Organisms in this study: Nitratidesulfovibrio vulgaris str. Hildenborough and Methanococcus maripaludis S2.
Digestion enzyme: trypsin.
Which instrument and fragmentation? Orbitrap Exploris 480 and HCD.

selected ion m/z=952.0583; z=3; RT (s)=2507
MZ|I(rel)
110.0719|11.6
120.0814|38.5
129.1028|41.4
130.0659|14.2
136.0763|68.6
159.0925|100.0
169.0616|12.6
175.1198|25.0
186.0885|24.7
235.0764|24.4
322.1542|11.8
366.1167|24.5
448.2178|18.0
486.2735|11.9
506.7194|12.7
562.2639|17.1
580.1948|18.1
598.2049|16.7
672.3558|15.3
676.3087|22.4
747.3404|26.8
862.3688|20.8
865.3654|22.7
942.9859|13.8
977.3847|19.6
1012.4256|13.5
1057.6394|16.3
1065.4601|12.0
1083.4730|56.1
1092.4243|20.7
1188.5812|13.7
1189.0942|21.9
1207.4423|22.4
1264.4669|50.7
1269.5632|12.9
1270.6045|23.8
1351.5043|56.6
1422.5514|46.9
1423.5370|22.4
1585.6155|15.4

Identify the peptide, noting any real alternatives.
M(ox)SMMTPGLFAWYASGDDDDANNGSER
Chance of being right: 95%
Alternatives: MSM(ox)MTPGLFAWYASGDDDDANNGSER [5%]
The site of the modification is ambiguous.

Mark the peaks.
imm(F): 120.0814
imm(Y): 136.0763
imm(W): 159.0925
y(1)+: 175.1198
internal AN: 186.0885
b(2)+: 235.0764
b(3)+: 366.1167
y(4)+: 448.2178
internal PGLFA: 486.2735
y(5)+: 562.2639
b(5)-H2O+: 580.1948
b(5)+: 598.2049
internal PGLFAW: 672.3558
y(6)+: 676.3087
y(7)+: 747.3404
y(8)+: 862.3688
b(8)+: 865.3654
y(9)+: 977.3847
b(9)+: 1012.4256
b(10)-H2O+: 1065.4601
b(10)+: 1083.4730
y(10)+: 1092.4243
y(11)+: 1207.4423
y(12)+: 1264.4669
b(11)+: 1269.5632
y(13)+: 1351.5043
y(14)+: 1422.5514
y(15)+: 1585.6155